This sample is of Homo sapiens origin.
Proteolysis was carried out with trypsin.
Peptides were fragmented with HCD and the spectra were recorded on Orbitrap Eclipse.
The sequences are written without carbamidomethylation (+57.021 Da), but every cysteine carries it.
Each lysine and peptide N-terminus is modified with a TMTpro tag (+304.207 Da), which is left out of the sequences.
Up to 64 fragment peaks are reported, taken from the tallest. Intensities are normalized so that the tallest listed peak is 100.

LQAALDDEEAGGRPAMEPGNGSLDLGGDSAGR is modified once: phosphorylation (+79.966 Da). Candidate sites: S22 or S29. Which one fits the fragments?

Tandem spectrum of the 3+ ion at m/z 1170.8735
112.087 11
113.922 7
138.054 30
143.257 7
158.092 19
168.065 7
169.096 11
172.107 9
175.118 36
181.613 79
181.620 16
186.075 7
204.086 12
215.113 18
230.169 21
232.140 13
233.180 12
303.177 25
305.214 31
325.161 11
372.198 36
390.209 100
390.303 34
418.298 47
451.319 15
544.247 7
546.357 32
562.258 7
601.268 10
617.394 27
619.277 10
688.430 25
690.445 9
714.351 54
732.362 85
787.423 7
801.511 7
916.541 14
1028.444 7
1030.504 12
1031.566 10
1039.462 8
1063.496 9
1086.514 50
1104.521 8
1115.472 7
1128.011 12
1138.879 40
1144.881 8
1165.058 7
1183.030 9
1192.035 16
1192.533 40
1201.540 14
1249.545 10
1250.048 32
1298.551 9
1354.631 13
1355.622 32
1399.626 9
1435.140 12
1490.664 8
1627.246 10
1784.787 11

The modification resides on S22; written in full, LQAALDDEEAGGRPAMEPGNGS[Phospho]LDLGGDSAGR. ion(s): y4 at 390.209, y7 at 619.277 and y8 at 732.362 | fits: S22 | does not fit: S29.

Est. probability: 95%
Ion assignments:
y4 390.209
y8 732.362
y8-H2O 714.351
y12-H3PO4 1086.514
b1 418.298
y1 175.118
y4-H2O 372.198
a1 390.303
b2 546.357
cleaved tag 305.214
b3 617.394
b4 688.430
y3 303.177
y1-NH3 158.092
y2-NH3 215.113
b6 916.541
y2 232.140
y15-H3PO4 1354.631
int(PA) 169.096
imm(R-NH3) 112.087
y7 619.277
y7-H2O 601.268
b7 1031.566
b5 801.511
y6 562.258
y6-H2O 544.247